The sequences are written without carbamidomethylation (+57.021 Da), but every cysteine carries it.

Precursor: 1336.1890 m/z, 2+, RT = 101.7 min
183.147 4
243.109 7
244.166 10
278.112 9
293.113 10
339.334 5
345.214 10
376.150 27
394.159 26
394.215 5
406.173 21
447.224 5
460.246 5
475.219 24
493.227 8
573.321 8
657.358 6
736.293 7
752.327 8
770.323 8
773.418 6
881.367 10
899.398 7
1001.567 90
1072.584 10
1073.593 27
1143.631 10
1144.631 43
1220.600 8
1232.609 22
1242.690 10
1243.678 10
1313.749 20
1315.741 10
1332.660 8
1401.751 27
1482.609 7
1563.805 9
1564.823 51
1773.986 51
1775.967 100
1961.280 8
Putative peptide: YETVYNQPIYSAVAAPFALLDTPK
Assignment confidence: 99%
Modifications: none | Calculated monoisotopic mass: 2670.3581 Da | Precursor mass error: +2.0 ppm | Matched intensity: 52% | Bonds covered: 14 of 23 | Protein: Uncharacterized protein (SMACR_02671, A0A8S9A356) | Precursor neutral mass: 2670.363 Da | Cleavage: one end was not made by the enzyme | Order taken from the database: Y1-E2, Y5-N6, P8-S11, P16-L19, P23-K24
Matched peaks:
- NQ internal, 243.11
- y2, 244.17
- YN internal, 278.11
- b2, 293.11
- y3, 345.21
- b3-18, 376.15
- b3, 394.16
- YNQ internal, 406.17
- y4, 460.25
- b4-18, 475.22
- b4, 493.23
- y5, 573.32
- PFALLD internal, 657.36
- b6-18, 752.33
- b6, 770.32
- y15-18^2, 773.42
- b7-17, 881.37
- y9, 1001.57
- y10, 1072.58
- y11, 1143.63
- y12, 1242.69
- y13, 1313.75
- y17, 1773.99

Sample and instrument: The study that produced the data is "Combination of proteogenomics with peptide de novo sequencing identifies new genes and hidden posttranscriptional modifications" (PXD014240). Sampled organism(s): Sordaria macrospora. Conditions of this sample: strain: R19027 (wild type); genotype: wild type; genome: PRJNA391581; material: mycelium; time: 7 days; medium: BMM liquid medium; method: trypsin digestion, pH 8. The peptides result from digestion with trypsin.